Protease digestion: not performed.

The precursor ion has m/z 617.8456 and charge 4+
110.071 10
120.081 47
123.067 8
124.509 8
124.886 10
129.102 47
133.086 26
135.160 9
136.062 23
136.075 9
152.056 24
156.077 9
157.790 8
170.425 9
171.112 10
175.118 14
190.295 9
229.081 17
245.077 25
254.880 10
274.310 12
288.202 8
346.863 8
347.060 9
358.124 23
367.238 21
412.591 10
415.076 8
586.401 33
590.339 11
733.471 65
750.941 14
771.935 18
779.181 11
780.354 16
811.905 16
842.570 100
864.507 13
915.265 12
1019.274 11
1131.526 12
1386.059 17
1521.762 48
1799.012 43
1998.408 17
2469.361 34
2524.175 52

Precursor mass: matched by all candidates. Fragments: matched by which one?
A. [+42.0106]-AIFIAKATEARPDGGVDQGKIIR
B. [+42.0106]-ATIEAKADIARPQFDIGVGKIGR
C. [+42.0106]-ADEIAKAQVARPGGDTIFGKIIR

Which one? C, [+42.0106]-ADEIAKAQVARPGGDTIFGKIIR.

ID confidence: very high
Annotation: {"733.471": "y6", "1521.762": "b15", "120.081": "immonium F", "1799.012": "y17", "586.401": "y5", "358.124": "b3", "367.238": "y6^2", "229.081": "b2", "811.905": "b16^2", "175.118": "y1", "750.941": "y14^2", "864.507": "y16^2", "288.202": "y2"}